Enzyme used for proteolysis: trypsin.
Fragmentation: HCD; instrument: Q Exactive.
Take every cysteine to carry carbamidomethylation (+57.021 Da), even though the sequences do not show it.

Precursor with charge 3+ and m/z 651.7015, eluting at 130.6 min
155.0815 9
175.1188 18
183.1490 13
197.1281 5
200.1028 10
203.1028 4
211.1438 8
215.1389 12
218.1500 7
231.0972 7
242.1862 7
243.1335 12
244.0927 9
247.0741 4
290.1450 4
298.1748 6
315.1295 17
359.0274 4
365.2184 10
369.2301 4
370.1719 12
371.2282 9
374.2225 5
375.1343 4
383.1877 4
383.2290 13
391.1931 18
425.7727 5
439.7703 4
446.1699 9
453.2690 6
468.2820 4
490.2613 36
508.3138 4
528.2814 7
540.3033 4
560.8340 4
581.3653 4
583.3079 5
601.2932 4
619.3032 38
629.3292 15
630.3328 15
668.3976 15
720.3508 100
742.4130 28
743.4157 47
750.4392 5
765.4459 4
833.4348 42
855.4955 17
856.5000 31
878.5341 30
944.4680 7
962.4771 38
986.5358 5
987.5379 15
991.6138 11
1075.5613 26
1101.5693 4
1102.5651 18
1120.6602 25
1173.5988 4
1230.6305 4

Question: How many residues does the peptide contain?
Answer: 17 residues long.

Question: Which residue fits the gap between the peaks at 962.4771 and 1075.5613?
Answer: That is a gap of 113.0842, so it matches leucine or isoleucine (L/I) (residue mass 113.0841).

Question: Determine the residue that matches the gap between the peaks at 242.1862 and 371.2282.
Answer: Delta = 129.0420; match: glutamate (E) (residue mass 129.0426).

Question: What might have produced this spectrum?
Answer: IKEPLSPILEITEVTDR
Estimated probability: 99%
Other candidates: none found

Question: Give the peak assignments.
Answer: 720.3508 [y6], 743.4157 [y13++], 833.4348 [y7], 962.4771 [y8], 619.3032 [y5], 490.2613 [y4], 878.5341 [b8], 1075.5613 [y9], 1120.6602 [b10], 391.1931 [y3], 175.1188 [y1], 668.3976 [b6], 183.1490 [int(PL-CO)], 383.2290 [b7++], 243.1335 [int(LE)], 215.1389 [int(IT)], 991.6138 [b9], 371.2282 [b3], 211.1438 [int(PL)], 231.0972 [int(TE)], 242.1862 [b2], 944.4680 [y8-H2O], 298.1748 [int(PLS)], 453.2690 [int(PILE)], 197.1281 [int(IT-H2O)], 374.2225 [b7-H2O++], 560.8340 [b10++], 581.3653 [b5], 601.2932 [y5-H2O], 765.4459 [b7], 290.1450 [y2], 439.7703 [b8++], 508.3138 [int(PLSPI)], 468.2820 [b4], 203.1028 [int(TE-CO)]